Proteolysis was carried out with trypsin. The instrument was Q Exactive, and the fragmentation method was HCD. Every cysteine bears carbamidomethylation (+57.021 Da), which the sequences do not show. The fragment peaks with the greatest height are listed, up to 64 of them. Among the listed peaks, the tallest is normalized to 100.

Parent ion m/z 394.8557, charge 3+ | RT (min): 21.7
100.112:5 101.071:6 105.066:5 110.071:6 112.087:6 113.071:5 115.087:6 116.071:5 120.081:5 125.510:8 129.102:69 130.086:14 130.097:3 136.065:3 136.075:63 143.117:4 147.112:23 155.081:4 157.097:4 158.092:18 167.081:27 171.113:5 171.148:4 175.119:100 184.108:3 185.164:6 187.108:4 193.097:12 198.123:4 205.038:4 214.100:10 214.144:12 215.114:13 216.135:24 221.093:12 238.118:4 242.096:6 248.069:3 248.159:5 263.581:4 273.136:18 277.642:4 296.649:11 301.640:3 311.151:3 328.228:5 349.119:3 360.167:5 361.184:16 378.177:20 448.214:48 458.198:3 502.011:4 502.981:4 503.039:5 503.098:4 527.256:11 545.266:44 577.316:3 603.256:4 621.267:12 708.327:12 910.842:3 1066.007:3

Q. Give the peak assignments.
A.
175.12,y1 +R
361.18,y3 +GE
448.21,y4 +S
545.27,y5 +P
273.14,y5²⁺
708.33,y6 +Y
238.12,b4²⁺
158.09,y1-NH3
527.26,y5-H2O
242.10,b2-H2O
621.27,b5-NH3
101.07,a1
198.12,int SK-H2O
216.14,int SK
112.09,immonium R-NH3
136.08,immonium Y

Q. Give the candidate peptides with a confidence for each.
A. QMSKYPSGER
Confidence: 99%

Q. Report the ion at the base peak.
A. For m/z 175.119, the assignment is y1: the last residue (R), charge 1+.

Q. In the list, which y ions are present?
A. y1, y3, y4, y5 and y6.

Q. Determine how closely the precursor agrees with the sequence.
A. Calc. m/z 394.8572, error -3.9 ppm.